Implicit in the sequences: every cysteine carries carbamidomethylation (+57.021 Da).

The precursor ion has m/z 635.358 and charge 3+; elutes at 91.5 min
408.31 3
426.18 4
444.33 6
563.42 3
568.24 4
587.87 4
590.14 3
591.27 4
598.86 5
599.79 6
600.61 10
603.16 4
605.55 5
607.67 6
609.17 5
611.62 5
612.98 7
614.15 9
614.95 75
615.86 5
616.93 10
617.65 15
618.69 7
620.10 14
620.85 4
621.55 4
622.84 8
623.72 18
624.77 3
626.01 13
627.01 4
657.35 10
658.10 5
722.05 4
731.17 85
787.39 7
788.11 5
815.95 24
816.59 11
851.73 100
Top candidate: TTAGIFPNGIVIDTLHTK[Label:13C(6)] 0.90
Calculated monoisotopic mass: 1903.0510 Da
Bonds covered: 4 of 17
Source protein: Membrane-anchored lipid-binding protein YSP2 (YSP2, Q06681)
Residues: 716-733
Protein's organism: Saccharomyces cerevisiae
Annotation:
408.31 3 n/a
426.18 4 n/a
444.33 6 b5
563.42 3 n/a
568.24 4 n/a
587.87 4 n/a
590.14 3 n/a
591.27 4 b6
598.86 5 n/a
599.79 6 n/a
600.61 10 n/a
603.16 4 n/a
605.55 5 n/a
607.67 6 n/a
609.17 5 n/a
611.62 5 n/a
612.98 7 n/a
614.15 9 n/a
614.95 75 n/a
615.86 5 n/a
616.93 10 n/a
617.65 15 n/a
618.69 7 n/a
620.10 14 n/a
620.85 4 n/a
621.55 4 n/a
622.84 8 n/a
623.72 18 n/a
624.77 3 n/a
626.01 13 n/a
627.01 4 n/a
657.35 10 y12++
658.10 5 n/a
722.05 4 n/a
731.17 85 y13++
787.39 7 n/a
788.11 5 n/a
815.95 24 y15++
816.59 11 n/a
851.73 100 y16++

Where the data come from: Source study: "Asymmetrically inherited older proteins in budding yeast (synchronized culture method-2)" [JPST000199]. In terms of species, the sample is from Saccharomyces cerevisiae. Experimental condition: run type: fraction series; material: mother cells; time: one synchronized cell cycle from virgin G1 cells; fraction: 15. Protease: trypsin. These spectra were measured on LTQ Orbitrap. Fragments were measured at unit resolution, so match them within 0.5 m/z.